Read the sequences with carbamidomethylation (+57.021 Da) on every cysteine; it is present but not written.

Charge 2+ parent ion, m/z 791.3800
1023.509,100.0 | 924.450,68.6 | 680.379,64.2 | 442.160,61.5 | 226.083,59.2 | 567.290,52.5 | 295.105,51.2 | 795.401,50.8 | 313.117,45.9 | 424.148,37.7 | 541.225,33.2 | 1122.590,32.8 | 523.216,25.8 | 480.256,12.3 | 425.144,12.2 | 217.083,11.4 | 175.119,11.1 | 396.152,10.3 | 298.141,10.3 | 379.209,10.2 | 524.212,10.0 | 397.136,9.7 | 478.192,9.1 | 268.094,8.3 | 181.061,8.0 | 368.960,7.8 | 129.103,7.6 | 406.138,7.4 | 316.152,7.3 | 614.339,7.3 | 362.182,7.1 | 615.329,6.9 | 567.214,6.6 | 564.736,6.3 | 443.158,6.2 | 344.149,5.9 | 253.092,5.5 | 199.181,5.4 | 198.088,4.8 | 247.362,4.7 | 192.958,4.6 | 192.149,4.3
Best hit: (+42.01)-SNSEVVEDISTGFR
Estimated confidence: 99%
Competing matches: nothing close
Modifications: acetylation on the N-terminus
Mass error: +8.6 ppm
Stretches of unproven order: S1-E4, G12-F13
Annotated peaks: y1 at 175.119, internal SE at 217.083, b2-H2O at 226.083, internal SEV-H2O at 298.141, b3-H2O at 313.117, internal SEV at 316.152, internal VED at 344.149, y3-NH3 at 362.182, y3 at 379.209, b4-H2O at 442.160, y4 at 480.256, b5-H2O at 541.225, y5 at 567.290, y6 at 680.379, y7 at 795.401, y8 at 924.450, y9 at 1023.509, y10 at 1122.590

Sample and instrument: Biological source: Homo sapiens. The proteins underwent trypsin digestion. The experiment used HCD for fragmentation.